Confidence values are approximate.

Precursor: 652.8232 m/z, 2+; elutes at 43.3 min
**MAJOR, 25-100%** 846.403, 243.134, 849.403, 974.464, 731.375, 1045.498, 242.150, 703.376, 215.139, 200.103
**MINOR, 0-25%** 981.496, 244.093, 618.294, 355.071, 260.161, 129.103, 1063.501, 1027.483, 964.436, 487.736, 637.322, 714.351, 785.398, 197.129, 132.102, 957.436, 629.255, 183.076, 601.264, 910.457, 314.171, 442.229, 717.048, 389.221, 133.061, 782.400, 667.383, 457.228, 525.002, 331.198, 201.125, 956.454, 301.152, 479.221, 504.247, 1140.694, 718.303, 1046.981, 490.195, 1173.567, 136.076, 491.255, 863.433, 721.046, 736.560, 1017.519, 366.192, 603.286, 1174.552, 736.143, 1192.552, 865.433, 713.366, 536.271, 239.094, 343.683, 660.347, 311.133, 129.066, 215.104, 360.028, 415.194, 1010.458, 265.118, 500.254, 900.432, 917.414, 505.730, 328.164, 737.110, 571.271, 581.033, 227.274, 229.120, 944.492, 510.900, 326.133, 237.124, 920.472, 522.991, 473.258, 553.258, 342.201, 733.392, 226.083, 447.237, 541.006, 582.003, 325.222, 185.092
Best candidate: KLM[Oxidation]DNIDQAQL
Match probability: 99%
Molecular formula: C54H93N15O20S
Calculated mass: 1303.6442 Da
Precursor error: -9.5 ppm
Intensity explained: 60%
Source protein: Procollagen galactosyltransferase 2 (COLGALT2, Q8IYK4)
Location: 451-461
Neutral mass: 1303.632 Da
Fragment ions: 846.403 is b7 | 243.134 is y2-NH3 | 974.464 is b8 | 731.375 is b6 | 1045.498 is b9 | 242.150 is y2-H2O | 200.103 is int. QA | 981.496 is b9-CH4SO | 244.093 is int. DQ | 618.294 is b5 | 260.161 is y2 | 1027.483 is b9-H2O | 487.736 is b8++ | 714.351 is b6-NH3 | 132.102 is y1 | 957.436 is b8-NH3 | 601.264 is b5-NH3 | 910.457 is b8-CH4SO | 314.171 is y3-NH3 | 442.229 is y4-NH3 | 389.221 is b3 | 782.400 is b7-CH4SO | 667.383 is b6-CH4SO | 331.198 is y3 | 201.125 is int. ID-CO | 956.454 is b8-H2O | 479.221 is b8-NH3++ | 504.247 is b4 | 490.195 is int. LM[Oxidation]DN | 1173.567 is b10 | 366.192 is b6++ | 713.366 is b6-H2O | 415.194 is b7-NH3++ | 328.164 is int. QAQ | 229.120 is int. ID | 325.222 is b3-CH4SO
Likely also present: IEVDPDTKEM[Oxidation]L (2+, m/z 653.31): 342.201 is b3 | 457.228 is b4 | 637.322 is y5 | 849.403 is y7 | 964.436 is y8 | 1063.501 is y9

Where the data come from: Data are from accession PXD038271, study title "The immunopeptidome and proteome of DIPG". The biological source of the sample is Homo sapiens. Experimental condition: strain: SU-DIPG35; material: cultured cells; health: diffuse intrinsic pontine glioma; medium: tumor stem medium; extract: HLA-A2 peptide pull-down (BB7.2); method: Q Exactive Plus, nanoLC-MS/MS DDA. Enzyme field: none; sample not digested.